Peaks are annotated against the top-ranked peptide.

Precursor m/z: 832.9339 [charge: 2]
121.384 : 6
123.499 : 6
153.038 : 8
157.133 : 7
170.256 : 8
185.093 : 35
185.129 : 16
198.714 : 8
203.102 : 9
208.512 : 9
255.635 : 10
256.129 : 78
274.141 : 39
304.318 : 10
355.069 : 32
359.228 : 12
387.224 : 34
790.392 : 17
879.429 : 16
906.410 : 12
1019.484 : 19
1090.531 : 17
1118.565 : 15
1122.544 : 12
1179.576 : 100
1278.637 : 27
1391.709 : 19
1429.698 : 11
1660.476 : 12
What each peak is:
157.133 AL-CO internal
185.093 b2-H2O
185.129 AL internal
203.102 b2
256.129 b3-H2O
274.141 b3
359.228 a4
387.224 b4
879.429 y10
1122.544 y13
1179.576 y14
1278.637 y15
1391.709 b16
Call: TTALVGTAAGPHGADALAA
Chance of being right: 0.90
Also possible: none
Modified residues: none | Molecular formula: C71H117N21O25 | Mass error: +0.2 ppm | Cleavages seen: 7 of 18 | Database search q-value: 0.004 | From protein: Fatty acid synthase (LOC113498344, A0A7E5W0P0) | Location: 2295-2313 | Taxon: Trichoplusia ni | Neutral mass: 1663.853 Da | Peptide ends: one end was not made by the enzyme

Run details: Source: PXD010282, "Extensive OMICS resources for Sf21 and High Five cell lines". Organisms in this study: Spodoptera frugiperda and Trichoplusia ni. Proteins were cut into peptides with trypsin. Processing: isotope clusters collapsed and converted to charge 1; other peaks left as measured.